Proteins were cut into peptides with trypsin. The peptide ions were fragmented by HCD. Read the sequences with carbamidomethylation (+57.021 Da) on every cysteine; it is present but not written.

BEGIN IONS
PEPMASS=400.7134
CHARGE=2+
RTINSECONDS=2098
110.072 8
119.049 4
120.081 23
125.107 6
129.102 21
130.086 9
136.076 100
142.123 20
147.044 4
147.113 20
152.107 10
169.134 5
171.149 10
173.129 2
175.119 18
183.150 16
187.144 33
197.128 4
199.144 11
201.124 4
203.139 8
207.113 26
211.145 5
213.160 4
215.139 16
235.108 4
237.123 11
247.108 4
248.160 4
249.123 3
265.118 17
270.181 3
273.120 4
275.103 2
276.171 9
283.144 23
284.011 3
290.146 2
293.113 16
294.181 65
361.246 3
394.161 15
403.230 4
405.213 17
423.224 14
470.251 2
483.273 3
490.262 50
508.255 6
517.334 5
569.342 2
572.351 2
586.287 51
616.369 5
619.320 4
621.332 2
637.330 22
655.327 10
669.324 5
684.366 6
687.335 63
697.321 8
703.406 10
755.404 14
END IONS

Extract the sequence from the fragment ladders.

The neutral mass is 799.412 Da for the 2+ precursor at m/z 400.7134.

From the C-terminus, the y series, with water plus one proton (19.018) as its origin:
y1 147.113: +128.095 = K
y2 294.181: +147.068 = F
y3 423.224: +129.043 = E
y4 586.287: +163.063 = Y
y5 687.335: +101.048 = T
Step from the last y ion to MH+: 113.08 = L/I

Answer: the peptide is LTYEFK, with calculated mass 799.412 Da. The ladders do not distinguish L from I.

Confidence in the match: confident, 99%
Peak assignments: imm(F) (120.081); y1-H2O (129.102); y1-NH3 (130.086); imm(Y) (136.076); y1 (147.113); a2 (187.144); b2-H2O (197.128); b2 (215.139); internal TY-CO (237.123); internal TY-H2O (247.108); internal TY (265.118); internal YE-H2O (275.103); y2-H2O (276.171); internal YE (293.113); y2 (294.181); internal TYE (394.161); y3-H2O (405.213); y3 (423.224); y4 (586.287); y5-H2O (669.324); y5 (687.335)